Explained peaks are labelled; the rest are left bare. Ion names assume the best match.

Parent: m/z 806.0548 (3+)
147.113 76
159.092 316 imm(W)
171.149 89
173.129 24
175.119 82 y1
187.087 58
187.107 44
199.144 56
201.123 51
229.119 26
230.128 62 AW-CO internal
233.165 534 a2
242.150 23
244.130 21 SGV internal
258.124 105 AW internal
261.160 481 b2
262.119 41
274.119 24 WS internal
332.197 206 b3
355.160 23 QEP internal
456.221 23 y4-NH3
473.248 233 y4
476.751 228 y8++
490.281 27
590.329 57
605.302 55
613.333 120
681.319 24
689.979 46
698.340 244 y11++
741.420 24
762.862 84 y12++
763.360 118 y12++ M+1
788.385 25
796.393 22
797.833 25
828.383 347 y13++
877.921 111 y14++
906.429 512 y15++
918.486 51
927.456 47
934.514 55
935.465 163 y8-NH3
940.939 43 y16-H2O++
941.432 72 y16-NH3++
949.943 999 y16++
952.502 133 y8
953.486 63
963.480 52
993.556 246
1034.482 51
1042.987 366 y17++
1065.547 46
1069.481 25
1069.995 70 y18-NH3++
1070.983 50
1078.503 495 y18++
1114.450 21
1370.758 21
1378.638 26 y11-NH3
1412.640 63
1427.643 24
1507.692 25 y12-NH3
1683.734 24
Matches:
#1 FLAWSGVMEWQEPRPEPNSR (secure)
PTMs: none
Elemental formula: C109H158N30O31S
Precursor error: -0.2 ppm
Explained intensity: 78%
Bond coverage: 11 of 19
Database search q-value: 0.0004
Order taken from the database: F1-L2, W10-E12, P13-E16, P17-S19

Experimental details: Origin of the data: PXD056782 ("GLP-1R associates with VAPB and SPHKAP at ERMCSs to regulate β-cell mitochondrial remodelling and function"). Sample origin: Rattus norvegicus. Conditions of this sample: material: beta cell line (insulinoma cells); extract: anti-FLAG co-immunoprecipitate, on-bead tryptic digest. Cleavage enzyme: trypsin. Acquisition details: instrument Q Exactive, fragmentation HCD.